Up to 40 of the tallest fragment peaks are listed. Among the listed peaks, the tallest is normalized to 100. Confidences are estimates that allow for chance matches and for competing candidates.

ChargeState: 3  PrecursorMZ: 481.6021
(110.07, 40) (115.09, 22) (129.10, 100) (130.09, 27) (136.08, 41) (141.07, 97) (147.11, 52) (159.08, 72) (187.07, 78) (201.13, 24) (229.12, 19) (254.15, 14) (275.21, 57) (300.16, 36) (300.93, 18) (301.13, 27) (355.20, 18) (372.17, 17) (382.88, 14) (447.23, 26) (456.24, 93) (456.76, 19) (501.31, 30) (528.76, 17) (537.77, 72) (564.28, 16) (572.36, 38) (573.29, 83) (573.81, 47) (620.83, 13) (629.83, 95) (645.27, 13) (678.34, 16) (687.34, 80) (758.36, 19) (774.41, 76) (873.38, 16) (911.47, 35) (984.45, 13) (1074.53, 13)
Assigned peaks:
- 564.28: y4
- 1074.53: y8
- 537.77: y8++
- 573.29: y9++ +A
- 629.83: y10++ +L
- 528.76: y8-H2O++
- 620.83: y10-H2O++
- 136.08: immonium Y
Candidate: LALAFTVYYPER
Assignment confidence: 60%

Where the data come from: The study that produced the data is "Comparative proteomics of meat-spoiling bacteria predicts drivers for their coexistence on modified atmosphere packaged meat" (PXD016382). Sample conditions: material: bacterial cells; medium: meat simulation medium; time: exponential growth phase. enzyme=trypsin. Recorded with HCD fragmentation (instrument: Q Exactive HF-X).